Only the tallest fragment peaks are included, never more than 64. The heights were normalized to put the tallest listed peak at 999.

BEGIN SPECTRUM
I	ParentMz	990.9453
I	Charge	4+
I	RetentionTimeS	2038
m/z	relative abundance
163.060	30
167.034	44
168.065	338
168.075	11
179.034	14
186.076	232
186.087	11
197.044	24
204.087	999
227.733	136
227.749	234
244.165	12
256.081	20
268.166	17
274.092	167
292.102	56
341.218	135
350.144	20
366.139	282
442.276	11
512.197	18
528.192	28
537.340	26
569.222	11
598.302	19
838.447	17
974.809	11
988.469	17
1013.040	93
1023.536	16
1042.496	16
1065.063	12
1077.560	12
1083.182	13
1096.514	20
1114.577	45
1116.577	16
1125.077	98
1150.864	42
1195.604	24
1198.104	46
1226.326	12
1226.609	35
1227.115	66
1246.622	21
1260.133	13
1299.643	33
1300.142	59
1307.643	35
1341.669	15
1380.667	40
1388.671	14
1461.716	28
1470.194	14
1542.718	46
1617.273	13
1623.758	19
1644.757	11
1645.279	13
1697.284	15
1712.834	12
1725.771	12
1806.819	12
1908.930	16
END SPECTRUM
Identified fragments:
y2 +PK: 244.165
y3 +P: 341.218
y5 +PV: 537.340
y7 +WD: 838.447
y11: 1246.622
b3-H2O: 268.166
HexNAc-2H2O oxonium: 168.065
HexNAc-H2O oxonium: 186.076
HexNAc oxonium: 204.087
HexHexNAc oxonium: 366.139
HexHexNAcFuc oxonium: 512.197
Hex2HexNAc oxonium: 528.192
Y0++: 1023.536
Y1++: 1125.077
Y1+Fuc++: 1198.104
Y2++: 1226.609
Y2+Fuc++: 1299.643
Y3++: 1307.643
Y4++: 1388.671
Y2++ M+1: 1227.115
Y2+Fuc++ M+1: 1300.142
Proposed peptides:
  VSVVNSTLAEAHWDPVPPK carrying about 1915 Da of N-glycan of unsettled composition | 0.90
Measured neutral mass: 3959.752 Da

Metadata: Tissue samples come in paired C and N pieces from nine donors (G2–G10), possibly cancer and adjacent normal tissue. Plasma and RB samples were processed in triplicate with additional pretreatment variants (SMSC, RPR). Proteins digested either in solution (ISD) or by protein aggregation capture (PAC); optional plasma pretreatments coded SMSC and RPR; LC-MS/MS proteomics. The proteins underwent trypsin digestion. Ions fragmented via HCD.